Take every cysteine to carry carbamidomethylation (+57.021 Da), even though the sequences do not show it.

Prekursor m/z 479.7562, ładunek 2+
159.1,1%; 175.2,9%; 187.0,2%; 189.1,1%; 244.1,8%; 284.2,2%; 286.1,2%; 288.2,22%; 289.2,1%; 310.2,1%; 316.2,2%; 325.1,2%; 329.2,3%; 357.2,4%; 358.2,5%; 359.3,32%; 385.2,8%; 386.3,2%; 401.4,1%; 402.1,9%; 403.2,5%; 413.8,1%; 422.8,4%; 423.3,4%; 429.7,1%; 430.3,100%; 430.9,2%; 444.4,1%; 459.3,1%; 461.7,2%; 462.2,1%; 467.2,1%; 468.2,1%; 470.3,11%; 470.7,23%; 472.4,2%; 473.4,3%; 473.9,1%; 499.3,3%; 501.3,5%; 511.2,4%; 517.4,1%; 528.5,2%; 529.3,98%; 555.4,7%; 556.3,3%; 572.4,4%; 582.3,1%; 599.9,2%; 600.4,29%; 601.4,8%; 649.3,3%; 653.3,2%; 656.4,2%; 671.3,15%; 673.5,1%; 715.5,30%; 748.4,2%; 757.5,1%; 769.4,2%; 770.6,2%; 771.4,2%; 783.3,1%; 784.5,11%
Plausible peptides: {"GGEWVAALR": "99%"}
Modified residues: none
Elemental formula: C43H67N13O12
Share of listed intensity explained: 79%
Cleavages seen: 7 of 8
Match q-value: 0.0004
Order not shown by the fragments: none
Fragment annotation: y1 = 175.2 | b3 = 244.1 | y2 = 288.2 | y6^2+ = 358.2 | y3 = 359.3 | a4 = 402.1 | y7^2+ = 422.8 | y4 = 430.3 | parent-H2O^2+ = 470.7 | a5 = 501.3 | b5-H2O = 511.2 | y5 = 529.3 | a6 = 572.4 | b6 = 600.4 | b6 isotope = 601.4 | b7 = 671.3 | y6 = 715.5 | b8 = 784.5

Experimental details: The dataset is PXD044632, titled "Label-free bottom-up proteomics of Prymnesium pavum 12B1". This one is from Prymnesium parvum. Sample conditions: strain: 12B1; material: lyophilized cell pellet; extract: tryptic peptides (urea/SDS lysate). Proteolysis: trypsin. MS/MS on Orbitrap Fusion, fragmentation by CID. Fragment tolerance: 0.5 m/z.